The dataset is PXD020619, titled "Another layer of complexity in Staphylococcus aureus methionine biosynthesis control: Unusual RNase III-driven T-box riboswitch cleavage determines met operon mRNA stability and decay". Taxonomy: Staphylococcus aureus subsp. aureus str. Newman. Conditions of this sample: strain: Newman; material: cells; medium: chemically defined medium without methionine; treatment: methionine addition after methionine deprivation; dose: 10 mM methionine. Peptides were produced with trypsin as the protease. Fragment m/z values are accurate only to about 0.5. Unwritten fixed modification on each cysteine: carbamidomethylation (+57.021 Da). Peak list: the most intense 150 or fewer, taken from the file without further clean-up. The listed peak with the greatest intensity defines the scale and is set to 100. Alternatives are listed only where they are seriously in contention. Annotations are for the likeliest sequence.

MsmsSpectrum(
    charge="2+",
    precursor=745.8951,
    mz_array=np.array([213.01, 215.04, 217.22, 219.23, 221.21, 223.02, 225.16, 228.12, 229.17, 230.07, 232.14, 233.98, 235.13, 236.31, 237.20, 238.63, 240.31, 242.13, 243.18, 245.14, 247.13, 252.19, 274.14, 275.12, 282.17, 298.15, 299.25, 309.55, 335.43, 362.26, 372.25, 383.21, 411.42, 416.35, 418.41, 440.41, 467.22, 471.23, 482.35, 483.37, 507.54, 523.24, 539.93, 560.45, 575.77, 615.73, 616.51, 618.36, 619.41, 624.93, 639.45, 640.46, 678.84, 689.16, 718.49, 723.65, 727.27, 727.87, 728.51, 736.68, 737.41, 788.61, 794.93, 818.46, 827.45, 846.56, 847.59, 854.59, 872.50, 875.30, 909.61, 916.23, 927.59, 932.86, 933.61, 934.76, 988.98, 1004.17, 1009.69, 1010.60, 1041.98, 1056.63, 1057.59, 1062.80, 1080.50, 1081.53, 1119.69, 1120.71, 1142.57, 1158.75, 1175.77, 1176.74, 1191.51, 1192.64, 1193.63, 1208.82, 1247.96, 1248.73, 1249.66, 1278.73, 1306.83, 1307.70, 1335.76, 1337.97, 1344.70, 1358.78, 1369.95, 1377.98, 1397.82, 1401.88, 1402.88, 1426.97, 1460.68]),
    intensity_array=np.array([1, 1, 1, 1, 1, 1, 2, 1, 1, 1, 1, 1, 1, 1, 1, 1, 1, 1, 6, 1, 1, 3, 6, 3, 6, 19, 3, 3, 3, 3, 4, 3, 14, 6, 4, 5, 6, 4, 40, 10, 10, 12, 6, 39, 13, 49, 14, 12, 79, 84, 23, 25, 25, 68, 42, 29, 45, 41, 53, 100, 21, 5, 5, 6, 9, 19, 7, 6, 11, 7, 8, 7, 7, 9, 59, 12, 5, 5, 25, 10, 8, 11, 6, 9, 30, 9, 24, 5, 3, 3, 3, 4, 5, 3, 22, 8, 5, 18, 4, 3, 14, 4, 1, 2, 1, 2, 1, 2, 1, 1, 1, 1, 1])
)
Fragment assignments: b2-H2O+ = 225.16, b2+ = 243.18, y2+ = 298.15, b3+ = 372.25, y3+ = 411.42, y8++ = 467.22, y4+ = 482.35, y4+ iso1 = 483.37, y10++ = 560.45, y5+ = 619.41, y11++ = 624.93, y12++ = 689.16, y6+ = 718.49, prec-H2O++ = 736.68, y7+ = 846.56, y7+ iso1 = 847.59, b8+ = 872.50, y8+ = 933.61, y8+ iso1 = 934.76, y9+ = 1062.80, b10+ = 1080.50, b10+ iso1 = 1081.53, y10+ = 1119.69, y10+ iso1 = 1120.71, b11-NH3+ = 1176.74, b11+ = 1193.63, y11+ = 1248.73, y11+ iso1 = 1249.66, a12+ = 1278.73, b12+ = 1306.83, b12+ iso1 = 1307.70
First choice: IEEGESQVHALLR(+10) (prob. 99%)
Chemical formula: C57[13C]6H105N15[15N]4O22
Theoretical neutral mass: 1489.7764 Da
Precursor mass error: -0.5 ppm
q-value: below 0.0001
Protein: MutT domain containing protein (NWMN_0431, A0A0H3KEH0)
Residues: 36-48
Taxon: Staphylococcus aureus
Observed mass: 1489.776 Da